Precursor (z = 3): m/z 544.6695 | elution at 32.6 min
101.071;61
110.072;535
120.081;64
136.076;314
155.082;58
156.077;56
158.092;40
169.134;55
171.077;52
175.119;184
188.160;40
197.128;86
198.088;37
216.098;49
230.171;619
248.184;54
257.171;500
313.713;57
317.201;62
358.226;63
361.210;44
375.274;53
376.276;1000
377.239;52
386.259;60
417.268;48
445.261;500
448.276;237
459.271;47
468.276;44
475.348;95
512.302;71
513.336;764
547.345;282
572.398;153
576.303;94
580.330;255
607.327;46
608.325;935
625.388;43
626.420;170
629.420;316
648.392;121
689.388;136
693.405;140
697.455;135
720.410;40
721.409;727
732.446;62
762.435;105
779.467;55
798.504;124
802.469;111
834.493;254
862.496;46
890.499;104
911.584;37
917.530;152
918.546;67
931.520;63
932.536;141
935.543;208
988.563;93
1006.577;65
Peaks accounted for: 376.276 [y(1)] | 608.325 [b(3)] | 513.336 [y(2)] | 721.409 [b(4)] | 230.171 [whole tag] | 110.072 [Imm-H] | 445.261 [b(2)] | 257.171 [y(2) 2+] | 136.076 [Imm-Y] | 580.330 [a(3)] | 834.493 [b(5)] | 935.543 [b(6)] | 626.420 [y(3)] | 917.530 [b(6)-H2O] | 697.455 [y(4)] | 798.504 [y(5)] | 988.563 [b(7)-H2O] | 1006.577 [b(7)] | 317.201 [b(1)] | 101.071 [Imm-Q] | 313.713 [y(3) 2+] | 417.268 [a(2)] | 911.584 [y(6)]
Assignment: [TMT6plex]-SQYLLTAIHK[TMT6plex] [99%]
Precursor mass error: +3.3 ppm; Protein match: Secreted frizzled-related protein 1 (SFRP1, Q8N474); Observed mass: 1630.987 Da; Residues whose order the peaks leave open: none

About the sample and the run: The sample was prepared from Homo sapiens. The sample: run type: fraction series; material: synovial tissue; mixed groups: rheumatoid arthritis pools and osteoarthritis pools; extract: high pH reversed-phase peptide fraction. Cleavage enzyme: trypsin. Which instrument and fragmentation? Q Exactive and HCD.